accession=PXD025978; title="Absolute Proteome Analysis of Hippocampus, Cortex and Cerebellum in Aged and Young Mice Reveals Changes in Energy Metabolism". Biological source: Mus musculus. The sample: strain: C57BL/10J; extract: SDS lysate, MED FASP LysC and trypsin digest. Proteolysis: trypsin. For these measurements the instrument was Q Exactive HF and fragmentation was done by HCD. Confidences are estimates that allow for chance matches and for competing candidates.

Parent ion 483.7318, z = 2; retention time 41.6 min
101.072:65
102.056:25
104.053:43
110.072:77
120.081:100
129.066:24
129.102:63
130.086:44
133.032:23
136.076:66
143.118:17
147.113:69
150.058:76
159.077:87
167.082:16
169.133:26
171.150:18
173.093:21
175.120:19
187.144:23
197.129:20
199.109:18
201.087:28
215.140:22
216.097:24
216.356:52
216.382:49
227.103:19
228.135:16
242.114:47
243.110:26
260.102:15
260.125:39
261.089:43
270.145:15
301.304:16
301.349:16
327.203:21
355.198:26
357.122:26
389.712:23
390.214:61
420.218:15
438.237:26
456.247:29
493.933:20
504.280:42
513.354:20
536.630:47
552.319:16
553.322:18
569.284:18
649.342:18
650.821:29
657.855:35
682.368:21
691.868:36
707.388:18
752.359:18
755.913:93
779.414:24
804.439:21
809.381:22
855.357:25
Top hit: TGTLTTNQM, probability 30%
Observed mass: 965.449 Da
Peak assignments:
150.058 y1 +M
159.077 b2 +TG
260.125 b3 +T
261.089 y2-NH3
242.114 b3-H2O
355.198 b4-H2O
456.247 b5-H2O
101.072 imm. Q
104.053 imm. M